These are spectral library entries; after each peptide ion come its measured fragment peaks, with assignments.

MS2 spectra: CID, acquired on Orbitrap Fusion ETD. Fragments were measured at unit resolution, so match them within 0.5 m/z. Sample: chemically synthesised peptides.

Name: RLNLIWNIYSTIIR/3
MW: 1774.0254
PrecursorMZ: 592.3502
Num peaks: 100
243.1 6
288.3 12 y2
346.3 13
356.2 10 a3
376.7 8 y6++
401.4 11 y3
402.2 11
433.5 8 y7++
455.9 20 b7++
456.6 8
457.5 12
459.3 7
469.3 10
479.4 8 b4-H2O
489.6 8
490.4 10 y8++
493.3 7
497.3 13 b4
498.5 30
502.4 27 y4
503.6 19
504.4 11
512.3 71 b8++
513.0 64
514.2 6
515.1 8
521.2 6
526.5 8
528.4 8
529.3 11
535.5 7
536.5 12
545.2 7
547.3 8
548.4 6
549.5 10
550.5 8
553.4 13
554.9 7
557.2 7
559.3 6
560.5 11
561.4 7
562.4 7
564.4 43
565.4 10
566.2 7
567.3 6
568.3 7
570.5 22
571.4 29
572.3 16
573.4 14
574.4 49 y9-H2O++
575.3 21
576.1 7
577.2 20
578.3 12
579.5 7
580.7 49
581.5 25
583.5 56 y9++
584.3 27
585.3 7
586.5 14 prec-H2O+++
610.4 28 b5
611.4 8 b5 13C
629.1 9
637.5 11 b10++
678.7 8
679.6 9
684.4 11
714.1 8
715.5 29
716.4 19
717.4 7
726.6 12
734.5 9 y6-H2O
735.6 19
736.5 9
744.7 13 b12++ or y12-H2O++
752.4 100 y6
753.4 42
754.4 8
766.7 7
767.7 9
775.6 8
788.9 23
796.5 8 b6
797.4 6
801.2 14 b13++ or y13-H2O++
802.1 10
829.5 9
837.5 8
839.5 18
865.6 7 y7
910.5 38 b7
911.5 17 b7 13C
1023.6 12 b8
1024.6 9 b8 13C
Probability correct: 0.99

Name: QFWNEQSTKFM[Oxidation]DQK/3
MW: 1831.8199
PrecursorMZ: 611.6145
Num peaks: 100
226.1 3
231.2 3
239.1 2
257.2 7
258.2 13 b2-H2O or y2-NH3
259.1 3
275.2 22 y2
276.2 5
301.1 3
406.7 3
417.2 3
445.2 8
446.2 3
457.5 3
483.3 2
490.3 2
500.9 12 y8++
508.6 5
511.3 3
514.5 21
517.2 3
520.1 26 y12+++ or y4-NH3
526.3 3
531.4 2
533.3 3
537.3 4 y4
546.2 2
547.4 4
548.4 2
554.5 4
555.5 2
556.4 5
557.4 2
558.3 4
559.3 5
563.0 7
564.9 22 y9++
565.8 4
567.1 7
568.0 4
569.4 3
570.5 2
574.6 3
575.3 2
578.5 3
579.6 11
580.5 3
583.4 10
584.6 31
585.6 3
588.3 4
589.2 5
590.2 9
591.1 4
592.5 2
593.4 24
594.4 19
595.2 5
596.3 5
597.3 5
598.5 3
600.0 36
600.7 22
602.3 16
603.0 25
605.8 100 prec-H2O+++
607.0 2
620.5 5
629.5 20 y10++
660.3 3
668.6 4
669.4 3
677.7 9
678.5 6
684.3 9 y5
685.4 3 y5 13C
686.5 44 y11++
687.4 6
688.3 10 b5-NH3
689.3 3 b5-NH3 13C
713.6 2
738.7 4
739.4 4
753.3 2
762.1 2
762.7 3
763.5 3
771.1 94
771.9 13
776.5 2
779.6 48 y12++
780.4 13
781.2 3
816.3 4
817.3 3
835.6 3
852.6 2
853.4 3
908.6 3
929.5 3
Probability correct: 0.99

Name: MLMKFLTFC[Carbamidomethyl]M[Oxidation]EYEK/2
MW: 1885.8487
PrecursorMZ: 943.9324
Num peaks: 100
376.3 4 b3
504.3 4 b4
556.1 3
633.4 10 b5-H2O
634.3 4
651.4 11 b5
652.4 5 b5 13C
680.4 4
681.4 4
683.5 5
698.4 5 y5-NH3
713.5 5
715.4 4 y5
717.4 4
724.5 7
736.3 5
739.4 4
744.5 4
756.6 12 y11++
757.4 5
761.5 4
762.4 10
763.6 3
764.5 15 b6
765.4 5 b6 13C
772.5 8
773.3 4
779.4 4
789.9 5
797.3 6
809.3 5
812.4 6
813.5 5
815.4 5
821.8 13 y12++
822.5 8
827.6 4
829.5 4
830.4 6
831.3 4
837.4 4
838.4 4
858.4 6 y6-NH3
865.5 10 b7
868.5 6
869.4 4
870.7 5
871.6 4
873.5 4
875.4 12 y6
876.3 5 y6 13C
878.5 6
879.6 6
880.5 5
881.6 6
882.5 4
887.5 11
890.8 4
895.6 4
898.2 10
899.5 18
900.5 11
901.4 10
902.7 5
903.5 5
904.5 4
906.4 4
907.5 8
908.4 5
912.1 100
913.3 14
915.5 7
916.7 6
918.8 6
919.9 4
921.2 13
922.1 13
922.9 4
925.5 45
926.5 31
927.5 5
928.5 4
934.7 28
935.5 4
958.5 4
994.6 4 b8-H2O
1012.5 7 b8
1022.5 13 y7
1023.4 4 y7 13C
1059.4 6
1123.5 30 y8
1124.4 7 y8 13C
1172.4 8
1236.5 25 y9
1237.5 7 y9 13C
1319.7 9 b10
1320.6 5 b10 13C
1383.6 26 y10
1384.6 13 y10 13C
1448.6 4 b11
Probability correct: 0.99

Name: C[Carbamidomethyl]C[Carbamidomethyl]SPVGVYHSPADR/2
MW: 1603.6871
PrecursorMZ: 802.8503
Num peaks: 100
382.2 6
387.2 6
408.2 8 b3
416.3 19
423.3 6
458.3 14 y4
486.3 6
487.2 5
493.2 6
500.3 6
510.3 7
514.3 7
539.3 5
545.3 22 y5
546.3 6 y5 13C
555.3 5
575.3 6
584.2 6
585.3 7
589.8 5
599.5 15 y11++
614.3 5
633.6 5
638.4 7
642.6 8
643.3 6 b6-H2O
644.2 6
656.4 8
657.3 14
669.4 7
670.3 7
671.2 10
673.2 8
674.4 8
682.3 15 y6
683.3 6 y6 13C
686.4 5
687.4 7
688.4 5
689.4 7
695.0 8
696.3 7
697.4 6
714.4 5
716.5 7
728.4 6
729.4 7
734.6 15
738.4 17
739.5 11
740.3 7
742.3 6 b7-H2O
748.5 6
749.5 7
754.6 6
756.5 7
757.5 8
758.4 20
759.4 15
760.3 15 b7
761.5 15
762.6 9
763.6 7
766.4 13
767.4 14
768.4 7
769.5 6
770.6 23
771.6 16
772.4 14
773.3 6
774.3 7
775.5 11
776.4 8
779.6 5
780.7 28
781.5 18
784.4 100
785.4 84
786.4 24
787.6 7
793.7 71 prec-H2O++
794.4 92
795.4 6
845.4 37 y7
846.3 14 y7 13C
890.5 9
923.4 6 b8
991.5 5
1001.5 21 y9
1002.5 7 y9 13C
1060.4 15 b9
1061.5 5 b9 13C
1147.4 15 b10
1148.6 8 b10 13C
1197.6 18 y11
1198.5 9 y11 13C
1284.6 8 y12
1285.6 7 y12 13C
1430.6 7 b13
Probability correct: 0.99

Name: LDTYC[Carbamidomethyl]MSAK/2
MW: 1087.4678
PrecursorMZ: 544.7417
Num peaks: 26
183.1 2
201.1 2
229.1 7 b2
305.2 3 y3
330.2 2 b3
421.9 6 y7-H2O++
430.9 6 y7++
436.3 2
447.3 2
475.3 2 b4-H2O
493.3 1 b4
522.6 1
526.7 2
527.3 2
535.1 1
536.0 100 prec-H2O++
596.3 8 y5
597.3 2 y5 13C
759.3 7 y6
760.3 2 y6 13C
784.2 1
860.4 25 y7
861.4 9 y7 13C
942.4 1 b8
975.4 3 y8
976.4 1 y8 13C
Probability correct: 0.99